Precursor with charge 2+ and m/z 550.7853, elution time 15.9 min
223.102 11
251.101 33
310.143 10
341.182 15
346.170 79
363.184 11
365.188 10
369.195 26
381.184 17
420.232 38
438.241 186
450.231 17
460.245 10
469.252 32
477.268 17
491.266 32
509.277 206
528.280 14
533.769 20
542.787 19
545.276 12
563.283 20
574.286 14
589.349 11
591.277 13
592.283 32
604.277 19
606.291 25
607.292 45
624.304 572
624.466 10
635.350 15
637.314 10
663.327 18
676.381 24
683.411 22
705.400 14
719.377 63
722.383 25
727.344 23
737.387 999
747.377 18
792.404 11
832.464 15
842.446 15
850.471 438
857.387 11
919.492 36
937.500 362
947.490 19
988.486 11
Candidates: {"YSILDAPGHK": 0.99}
Matched intensity: 85%
Bonds covered: 6 of 9
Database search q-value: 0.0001
Stretches of unproven order: P7-K10
Peaks accounted for:
251.10 → b2
346.17 → b3-18
369.20 → y7^2
420.23 → y4-18
438.24 → y4
460.25 → y9-18^2
469.25 → y9^2
477.27 → b4
509.28 → y5
574.29 → b5-18
606.29 → y6-18
624.30 → y6
663.33 → b6
719.38 → y7-18
737.39 → y7
832.46 → y8-18
850.47 → y8
919.49 → y9-18
937.50 → y9

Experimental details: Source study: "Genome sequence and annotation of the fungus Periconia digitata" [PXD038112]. Sample organism: Periconia digitata. The digest was prepared with trypsin. Note that the instrument was timsTOF Pro.